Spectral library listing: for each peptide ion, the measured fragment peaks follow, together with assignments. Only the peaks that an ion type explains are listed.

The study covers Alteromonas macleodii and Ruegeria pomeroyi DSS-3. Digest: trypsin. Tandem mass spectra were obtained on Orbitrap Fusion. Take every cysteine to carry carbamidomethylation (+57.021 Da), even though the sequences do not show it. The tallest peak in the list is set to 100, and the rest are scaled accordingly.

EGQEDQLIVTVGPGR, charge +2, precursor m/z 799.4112
mz: 155.081, height: 7, id: int GP
mz: 169.061, height: 14, id: b(2)-H2O
mz: 175.119, height: 43, id: y(1)
mz: 186.087, height: 18, id: int GQ
mz: 232.140, height: 9, id: y(2)
mz: 244.092, height: 13, id: int DQ
mz: 258.108, height: 9, id: int QE
mz: 297.119, height: 54, id: b(3)-H2O
mz: 315.129, height: 16, id: b(3)
mz: 329.193, height: 18, id: y(3)
mz: 355.125, height: 9, id: int QED-H2O
mz: 369.186, height: 17, id: y(4)-NH3
mz: 373.134, height: 13, id: int QED
mz: 386.215, height: 100, id: y(4)
mz: 426.161, height: 12, id: b(4)-H2O
mz: 485.283, height: 27, id: y(5)
mz: 541.189, height: 23, id: b(5)-H2O
mz: 586.331, height: 90, id: y(6)
mz: 669.246, height: 18, id: b(6)-H2O
mz: 685.397, height: 98, id: y(7)
mz: 782.332, height: 24, id: b(7)-H2O
mz: 911.565, height: 55, id: y(9)
mz: 1039.626, height: 25, id: y(10)
mz: 1154.651, height: 36, id: y(11)
mz: 1283.695, height: 24, id: y(12)
Match probability: 0.99

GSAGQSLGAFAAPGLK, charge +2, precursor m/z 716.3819
mz: 155.081, height: 6, id: int PG
mz: 159.076, height: 3, id: int SA
mz: 183.113, height: 5, id: int SL-H2O
mz: 186.087, height: 8, id: int GQ
mz: 198.087, height: 16, id: b(3)-H2O
mz: 201.123, height: 3, id: int SL
mz: 216.098, height: 6, id: b(3)
mz: 255.108, height: 7, id: b(4)-H2O
mz: 257.124, height: 7, id: int AGQ
mz: 260.196, height: 4, id: y(2)
mz: 268.165, height: 8, id: int PGL
mz: 273.119, height: 11, id: b(4)
mz: 317.218, height: 6, id: y(3)
mz: 344.156, height: 3, id: int SAGQ
mz: 347.171, height: 3, id: int GAFA
mz: 383.164, height: 4, id: b(5)-H2O
mz: 384.149, height: 3, id: b(5)-NH3
mz: 396.261, height: 4, id: y(4)-H2O
mz: 401.176, height: 4, id: b(5)
mz: 414.271, height: 100, id: y(4)
mz: 470.196, height: 3, id: b(6)-H2O
mz: 485.308, height: 18, id: y(5)
mz: 556.346, height: 11, id: y(6)
mz: 571.319, height: 3, id: y(12)-H2O++
mz: 583.284, height: 3, id: b(7)-H2O
mz: 703.413, height: 16, id: y(7)
mz: 774.449, height: 10, id: y(8)
mz: 831.471, height: 48, id: y(9)
mz: 944.556, height: 16, id: y(10)
mz: 1031.587, height: 28, id: y(11)
mz: 1216.667, height: 3, id: y(13)
Match probability: 0.99